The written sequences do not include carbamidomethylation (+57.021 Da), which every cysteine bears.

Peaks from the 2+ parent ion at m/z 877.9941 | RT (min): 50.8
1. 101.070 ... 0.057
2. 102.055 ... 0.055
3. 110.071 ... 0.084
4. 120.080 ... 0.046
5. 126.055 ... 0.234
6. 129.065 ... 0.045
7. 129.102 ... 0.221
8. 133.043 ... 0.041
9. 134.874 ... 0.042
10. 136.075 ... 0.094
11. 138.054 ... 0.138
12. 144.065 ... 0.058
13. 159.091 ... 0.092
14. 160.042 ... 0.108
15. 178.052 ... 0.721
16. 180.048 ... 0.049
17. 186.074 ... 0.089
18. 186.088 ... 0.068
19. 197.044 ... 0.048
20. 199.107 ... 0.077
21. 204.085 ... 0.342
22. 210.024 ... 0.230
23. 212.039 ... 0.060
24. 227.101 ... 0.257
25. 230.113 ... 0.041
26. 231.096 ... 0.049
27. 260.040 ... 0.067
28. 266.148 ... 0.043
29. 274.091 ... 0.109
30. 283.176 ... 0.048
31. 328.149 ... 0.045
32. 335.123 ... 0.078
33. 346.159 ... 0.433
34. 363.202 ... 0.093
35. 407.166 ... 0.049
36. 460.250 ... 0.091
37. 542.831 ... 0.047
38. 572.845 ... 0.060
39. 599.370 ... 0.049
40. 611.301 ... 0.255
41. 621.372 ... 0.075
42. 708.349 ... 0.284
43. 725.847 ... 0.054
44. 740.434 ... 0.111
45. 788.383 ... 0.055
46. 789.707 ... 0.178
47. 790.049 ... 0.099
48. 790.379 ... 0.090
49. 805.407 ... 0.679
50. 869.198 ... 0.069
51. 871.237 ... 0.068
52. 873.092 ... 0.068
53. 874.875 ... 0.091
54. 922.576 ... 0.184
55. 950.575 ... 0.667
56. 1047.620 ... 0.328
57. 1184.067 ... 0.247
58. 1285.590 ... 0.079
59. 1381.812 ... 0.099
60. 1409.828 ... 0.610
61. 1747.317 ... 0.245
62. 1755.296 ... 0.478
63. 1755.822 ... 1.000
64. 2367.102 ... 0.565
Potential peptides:
1. TAGIQRIPLPPPPAPET (90%)
Modified residues: none
Calculated monoisotopic mass: 1753.9727 Da
Explained intensity: 37%
Bonds covered: 7 of 16
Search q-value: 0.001
Protein match: KH domain-containing, RNA-binding, signal transduction-associated protein 1 (KHDRBS1, Q07666)
Measured neutral mass: 1753.974 Da
Order not shown by the fragments: T1-G3, I4-I7, P8-L9, P13-A14, P15-T17
Peak assignments:
mz,ion
346.16,y3
611.30,y6
708.35,y7
805.41,y8
230.11,b3
740.43,b7
950.58,b9
1047.62,b10
572.85,b11^2
621.37,b12^2
1409.83,b14
102.06,y1-H2O
231.10,y2-H2O
328.15,y3-H2O
922.58,a9
266.15,PPA internal
363.20,PPPA internal
460.25,PPPPA internal
101.07,immonium Q

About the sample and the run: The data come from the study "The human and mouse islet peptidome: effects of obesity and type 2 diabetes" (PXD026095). Species listed for the study: Homo sapiens and Mus musculus. Enzyme field: none; sample not digested. Source instrument: Q Exactive.